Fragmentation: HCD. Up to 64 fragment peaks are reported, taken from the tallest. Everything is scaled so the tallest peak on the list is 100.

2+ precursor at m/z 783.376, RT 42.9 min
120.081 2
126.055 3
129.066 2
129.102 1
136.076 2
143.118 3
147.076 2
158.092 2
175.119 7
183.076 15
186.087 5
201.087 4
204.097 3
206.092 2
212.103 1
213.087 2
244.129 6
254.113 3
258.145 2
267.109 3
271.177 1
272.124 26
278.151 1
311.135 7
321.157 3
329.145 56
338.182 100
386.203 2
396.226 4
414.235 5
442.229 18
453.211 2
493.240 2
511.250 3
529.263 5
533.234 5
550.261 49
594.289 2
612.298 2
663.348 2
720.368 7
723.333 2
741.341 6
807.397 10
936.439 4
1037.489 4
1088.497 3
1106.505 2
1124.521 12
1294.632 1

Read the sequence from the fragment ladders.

The precursor appears at m/z 783.376 with charge 2+; its neutral mass is 1564.737 Da.

y series, C-terminal end first, starting from the mass of water plus a proton (19.018):
y1 175.119: +156.101 = R
y2 338.182: +163.063 = Y
y3 453.211: +115.029 = D
y4 550.261: +97.050 = P
y5 663.348: +113.087 = L/I
y6 720.368: +57.020 = G
y7 807.397: +87.029 = S
y8 936.439: +129.042 = E
y9 1037.489: +101.050 = T
y10 1124.521: +87.032 = S
y12 1294.632: +170.111 = possibly A + V, or G + L/I
Difference between MH+ and the last y ion: 271.11 = possibly D + R

Series: b; read from: N-terminus; start: a proton (1.007):
b2 201.087: +200.080 = possibly A + E
b3 272.124: +71.037 = A
b4 329.145: +57.021 = G
b5 442.229: +113.084 = L/I
b6 529.263: +87.034 = S

What the steps support is <gap 200.080>AGLSTESGLPDYR; they leave the rest open. L stands for leucine or isoleucine, which have the same mass.

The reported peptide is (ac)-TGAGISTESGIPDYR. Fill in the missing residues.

- (ac)-TG: calculated 200.080, observed 200.080
The peptide's calculated mass is 1564.737 Da.

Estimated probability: 99%
Annotation:
mz,ion
129.066,GA internal
136.076,imm Y
158.092,y1-NH3
175.119,y1
183.076,b2-H2O
186.087,GAG internal
201.087,b2
213.087,PD internal
244.129,a3
254.113,b3-H2O
258.145,GIS internal
272.124,b3
311.135,b4-H2O
321.157,y2-NH3
329.145,b4
338.182,y2
414.235,a5
442.229,b5
453.211,y3
511.250,b6-H2O
529.263,b6
533.234,y4-NH3
550.261,y4
612.298,b7-H2O
663.348,y5
720.368,y6
741.341,b8-H2O
807.397,y7
936.439,y8
1037.489,y9
1106.505,y10-H2O
1124.521,y10
1294.632,y12